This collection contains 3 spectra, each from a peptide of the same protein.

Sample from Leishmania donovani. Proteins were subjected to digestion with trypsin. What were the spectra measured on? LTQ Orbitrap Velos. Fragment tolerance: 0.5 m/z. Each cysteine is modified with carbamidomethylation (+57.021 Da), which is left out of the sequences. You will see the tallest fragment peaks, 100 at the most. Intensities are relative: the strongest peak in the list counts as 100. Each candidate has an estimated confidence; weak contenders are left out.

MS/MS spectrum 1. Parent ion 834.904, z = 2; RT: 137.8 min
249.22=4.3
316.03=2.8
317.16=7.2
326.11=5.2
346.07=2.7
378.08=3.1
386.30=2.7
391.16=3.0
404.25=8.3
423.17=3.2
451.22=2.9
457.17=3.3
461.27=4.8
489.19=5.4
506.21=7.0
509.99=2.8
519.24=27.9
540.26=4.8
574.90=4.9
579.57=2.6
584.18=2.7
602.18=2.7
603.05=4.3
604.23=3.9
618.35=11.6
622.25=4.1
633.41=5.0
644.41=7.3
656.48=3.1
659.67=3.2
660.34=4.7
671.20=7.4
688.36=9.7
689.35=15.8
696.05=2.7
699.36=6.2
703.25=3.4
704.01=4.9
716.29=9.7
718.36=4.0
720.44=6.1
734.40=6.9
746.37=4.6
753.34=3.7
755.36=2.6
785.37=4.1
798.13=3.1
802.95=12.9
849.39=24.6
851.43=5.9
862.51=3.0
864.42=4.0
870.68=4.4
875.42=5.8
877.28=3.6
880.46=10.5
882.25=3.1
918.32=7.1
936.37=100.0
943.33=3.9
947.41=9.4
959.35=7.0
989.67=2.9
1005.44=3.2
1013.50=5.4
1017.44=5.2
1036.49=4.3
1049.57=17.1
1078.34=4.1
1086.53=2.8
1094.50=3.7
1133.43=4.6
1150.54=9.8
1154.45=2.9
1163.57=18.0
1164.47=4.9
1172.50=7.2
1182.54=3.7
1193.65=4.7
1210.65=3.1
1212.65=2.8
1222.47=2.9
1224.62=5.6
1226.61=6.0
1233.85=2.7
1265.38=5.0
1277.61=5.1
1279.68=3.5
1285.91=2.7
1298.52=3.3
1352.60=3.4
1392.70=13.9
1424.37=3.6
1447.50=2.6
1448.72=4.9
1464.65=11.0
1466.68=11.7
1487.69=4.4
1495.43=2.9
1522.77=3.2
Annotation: 936.37 [y9], 519.24 [y5], 849.39 [y8], 1163.57 [y11], 1049.57 [y10], 689.35 [y7], 1392.70 [y13], 618.35 [y6], 1150.54 [b10], 716.29 [b6-NH3], 404.25 [y4], 317.16 [y3], 506.21 [b4], 489.19 [b4-NH3], 1164.47 [y11 isotope], 1448.72 [b13-NH3], 1133.43 [b10-NH3], 1487.69 [y14-H2O], 249.22 [a2], 1352.60 [b12], 1522.77 [b14], 391.16 [b3], 602.18 [b5-H2O], 386.30 [y4-H2O]
First choice: YLNDNLSCAVDSLGK
Assignment confidence: 0.99

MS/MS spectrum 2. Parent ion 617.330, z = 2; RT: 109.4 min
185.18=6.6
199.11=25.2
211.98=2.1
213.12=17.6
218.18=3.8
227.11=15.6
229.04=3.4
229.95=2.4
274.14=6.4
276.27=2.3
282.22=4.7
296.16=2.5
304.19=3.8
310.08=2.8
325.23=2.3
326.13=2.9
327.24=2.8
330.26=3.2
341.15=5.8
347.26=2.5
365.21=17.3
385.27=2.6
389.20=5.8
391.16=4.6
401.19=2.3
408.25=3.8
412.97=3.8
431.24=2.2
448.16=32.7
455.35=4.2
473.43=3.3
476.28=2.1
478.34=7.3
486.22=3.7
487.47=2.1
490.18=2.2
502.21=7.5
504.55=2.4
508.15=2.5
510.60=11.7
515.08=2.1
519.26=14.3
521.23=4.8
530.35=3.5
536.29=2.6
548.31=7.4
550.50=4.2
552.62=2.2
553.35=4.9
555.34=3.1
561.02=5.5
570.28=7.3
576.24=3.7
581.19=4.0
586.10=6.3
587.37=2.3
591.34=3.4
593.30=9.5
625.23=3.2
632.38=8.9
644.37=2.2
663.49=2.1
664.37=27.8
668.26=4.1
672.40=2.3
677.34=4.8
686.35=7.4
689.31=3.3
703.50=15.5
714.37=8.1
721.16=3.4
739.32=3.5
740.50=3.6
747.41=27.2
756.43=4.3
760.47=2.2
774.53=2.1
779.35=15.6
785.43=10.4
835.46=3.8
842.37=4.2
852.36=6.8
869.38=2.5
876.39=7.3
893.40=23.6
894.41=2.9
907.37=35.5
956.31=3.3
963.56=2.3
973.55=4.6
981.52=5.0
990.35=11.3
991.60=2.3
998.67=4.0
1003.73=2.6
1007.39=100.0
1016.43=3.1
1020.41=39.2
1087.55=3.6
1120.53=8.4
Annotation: 1007.39 [y9], 664.37 [y6], 199.11 [a2], 893.40 [y8], 365.21 [y3], 227.11 [b2], 779.35 [y7], 990.35 [y9-NH3], 593.30 [y5], 1120.53 [y10], 478.34 [y4], 570.28 [b5], 876.39 [y8-NH3], 852.36 [b8-NH3], 341.15 [b3], 218.18 [y2], 576.24 [y5-NH3], 1087.55 [b10], 739.32 [b7-NH3], 1016.43 [b9], 894.41 [y8 isotope], 869.38 [b8]
First choice: ILNNDADLFAK
Assignment confidence: 0.99

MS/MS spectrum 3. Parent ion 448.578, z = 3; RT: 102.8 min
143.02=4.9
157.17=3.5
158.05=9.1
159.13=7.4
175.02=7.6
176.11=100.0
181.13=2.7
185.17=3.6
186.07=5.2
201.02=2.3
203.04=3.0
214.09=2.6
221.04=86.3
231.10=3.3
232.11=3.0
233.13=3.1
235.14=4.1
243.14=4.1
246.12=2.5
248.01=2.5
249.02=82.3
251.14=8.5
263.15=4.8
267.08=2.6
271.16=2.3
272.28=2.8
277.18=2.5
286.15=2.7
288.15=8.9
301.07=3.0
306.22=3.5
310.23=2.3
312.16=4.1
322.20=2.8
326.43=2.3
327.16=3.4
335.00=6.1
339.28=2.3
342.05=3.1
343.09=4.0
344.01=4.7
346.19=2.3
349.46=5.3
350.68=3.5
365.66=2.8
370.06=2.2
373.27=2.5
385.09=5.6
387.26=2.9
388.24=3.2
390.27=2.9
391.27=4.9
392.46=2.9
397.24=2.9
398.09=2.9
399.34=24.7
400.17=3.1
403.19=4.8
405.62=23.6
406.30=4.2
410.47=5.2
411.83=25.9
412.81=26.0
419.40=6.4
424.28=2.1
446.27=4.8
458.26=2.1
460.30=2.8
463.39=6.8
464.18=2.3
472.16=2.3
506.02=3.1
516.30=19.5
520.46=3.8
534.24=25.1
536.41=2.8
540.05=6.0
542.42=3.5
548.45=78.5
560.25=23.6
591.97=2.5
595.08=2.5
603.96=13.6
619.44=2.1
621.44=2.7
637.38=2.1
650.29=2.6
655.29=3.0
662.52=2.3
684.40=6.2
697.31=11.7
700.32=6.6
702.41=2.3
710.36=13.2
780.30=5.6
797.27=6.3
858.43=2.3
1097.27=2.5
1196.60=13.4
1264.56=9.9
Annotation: 221.04 [a2], 249.02 [b2], 548.45 [y10^2], 534.24 [b5], 405.62 [y7^2], 560.25 [y5], 516.30 [b5-H2O], 1196.60 [y11], 697.31 [y6], 158.05 [y1-NH3], 288.15 [y2], 175.02 [y1], 446.27 [y4], 231.10 [b2-H2O]
First choice: FTGLDLHNGTLR
Assignment confidence: 0.99

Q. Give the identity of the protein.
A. T-complex protein 1 subunit alpha (CGC20_35015, A0A3Q8IJL9).

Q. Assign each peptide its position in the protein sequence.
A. YLNDNLSCAVDSLGK (135-149), ILNNDADLFAK (164-174), FTGLDLHNGTLR (489-500).

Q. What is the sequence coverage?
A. Covered residues: 38/546 (7%).